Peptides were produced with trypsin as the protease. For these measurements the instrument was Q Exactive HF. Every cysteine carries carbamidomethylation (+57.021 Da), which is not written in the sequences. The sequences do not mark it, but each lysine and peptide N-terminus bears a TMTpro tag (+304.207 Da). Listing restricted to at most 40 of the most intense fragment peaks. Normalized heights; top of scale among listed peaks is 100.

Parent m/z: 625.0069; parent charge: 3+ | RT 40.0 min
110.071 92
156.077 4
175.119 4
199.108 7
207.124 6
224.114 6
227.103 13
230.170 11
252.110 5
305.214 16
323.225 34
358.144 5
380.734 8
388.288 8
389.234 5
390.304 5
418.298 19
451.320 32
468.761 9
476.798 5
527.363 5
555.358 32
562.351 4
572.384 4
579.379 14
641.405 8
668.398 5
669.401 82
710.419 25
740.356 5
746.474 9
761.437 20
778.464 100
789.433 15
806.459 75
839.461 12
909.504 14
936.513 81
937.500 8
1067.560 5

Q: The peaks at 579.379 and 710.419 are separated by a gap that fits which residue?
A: The gap is 131.040, which matches methionine (M), residue mass 131.040.

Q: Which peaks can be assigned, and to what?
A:
  451.320 y1 +K
  579.379 y2 +Q
  710.419 y3 +M
  839.461 y4 +E
  936.513 y5 +P
  468.761 y5²⁺
  1067.560 y6 +M
  418.298 b1 +I
  555.358 b2 +H
  669.401 b3 +N
  806.459 b4 +H
  937.500 b5 +M
  562.351 y2-NH3
  789.433 b4-NH3
  390.304 a1
  527.363 a2
  641.405 a3
  778.464 a4
  909.504 a5
  199.108 internal-PE-CO
  224.114 internal-HN-CO
  227.103 internal-PE
  252.110 internal-HN
  358.144 internal-MPE
  110.071 immonium H
  305.214 intact tag

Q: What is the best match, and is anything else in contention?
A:
1. IHNHMPEMQK - 99%

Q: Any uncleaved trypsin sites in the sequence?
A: No, none.

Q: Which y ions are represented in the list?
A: y1, y2, y3, y4, y5 and y6.

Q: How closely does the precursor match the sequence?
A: The error is -0.4 ppm, given a calculated m/z of 625.0071.